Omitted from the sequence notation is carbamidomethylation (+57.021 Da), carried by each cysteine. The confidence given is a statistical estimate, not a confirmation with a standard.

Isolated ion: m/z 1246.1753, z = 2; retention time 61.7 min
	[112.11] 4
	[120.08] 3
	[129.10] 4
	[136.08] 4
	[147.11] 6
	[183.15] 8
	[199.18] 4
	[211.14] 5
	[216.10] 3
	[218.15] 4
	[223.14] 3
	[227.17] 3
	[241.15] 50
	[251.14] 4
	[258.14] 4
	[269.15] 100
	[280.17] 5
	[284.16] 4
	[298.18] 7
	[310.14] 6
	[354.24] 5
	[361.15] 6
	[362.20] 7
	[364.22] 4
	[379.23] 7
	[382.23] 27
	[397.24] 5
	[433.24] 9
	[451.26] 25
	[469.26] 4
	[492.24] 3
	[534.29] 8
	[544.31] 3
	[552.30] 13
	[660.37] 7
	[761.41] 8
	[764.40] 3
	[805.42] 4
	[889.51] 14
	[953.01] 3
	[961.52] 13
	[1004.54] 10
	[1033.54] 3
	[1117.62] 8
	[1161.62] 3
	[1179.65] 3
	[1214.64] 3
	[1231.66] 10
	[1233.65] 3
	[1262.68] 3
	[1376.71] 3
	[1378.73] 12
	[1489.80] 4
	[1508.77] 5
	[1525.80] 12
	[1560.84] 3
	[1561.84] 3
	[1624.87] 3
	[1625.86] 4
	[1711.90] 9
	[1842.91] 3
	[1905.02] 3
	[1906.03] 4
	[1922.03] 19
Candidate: [Delta:H(2)C(2)]-ELISTPISVFFNIDKTNIASQK
Estimated probability: 85%
Modified residues: an acetaldehyde adduct on the N-terminus | Calculated mass: 2490.3370 Da | Mass error: -0.4 ppm | Explained intensity: 84% | Bond coverage: 17 of 21 | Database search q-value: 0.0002
Interpreted peaks: 120.08 (imm. F), 129.10 (y1-H2O), 147.11 (y1), 183.15 (PI-CO internal), 199.18 (LI-CO internal), 211.14 (PI internal), 216.10 (TN internal), 227.17 (LI internal), 241.15 (a2), 251.14 (b2-H2O), 258.14 (y2-NH3), 269.15 (b2), 280.17 (PIS-H2O internal), 298.18 (PIS internal), 354.24 (a3), 362.20 (y3), 364.22 (b3-H2O), 382.23 (b3), 397.24 (PISV internal), 433.24 (y4), 451.26 (b4-H2O), 469.26 (b4), 544.31 (PISVF internal), 552.30 (b5-H2O), 660.37 (y6), 761.41 (y7), 889.51 (y8), 953.01 (y17-NH3++), 961.52 (y17++), 1004.54 (y9), 1117.62 (y10), 1214.64 (y11-NH3), 1231.66 (y11), 1378.73 (y12), 1508.77 (y13-NH3), 1525.80 (y13), 1624.87 (y14), 1625.86 (y14 M+1), 1711.90 (y15), 1905.02 (y17-NH3), 1906.03 (y17-NH3 M+1), 1922.03 (y17)

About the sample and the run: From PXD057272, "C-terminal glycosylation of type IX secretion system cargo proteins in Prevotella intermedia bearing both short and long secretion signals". Taxon: Prevotella intermedia ATCC 25611 = DSM 20706. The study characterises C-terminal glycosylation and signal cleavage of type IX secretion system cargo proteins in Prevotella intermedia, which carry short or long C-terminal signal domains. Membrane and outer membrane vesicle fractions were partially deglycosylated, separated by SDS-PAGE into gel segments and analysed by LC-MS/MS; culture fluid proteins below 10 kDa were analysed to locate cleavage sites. Recorded for this sample: strain: ATCC 25611; medium: brain-heart infusion and tryptic soy broth with hemin, vitamin K and cysteine; time: 24 h growth. Protein cleavage by trypsin. Instrument = Orbitrap Fusion Lumos.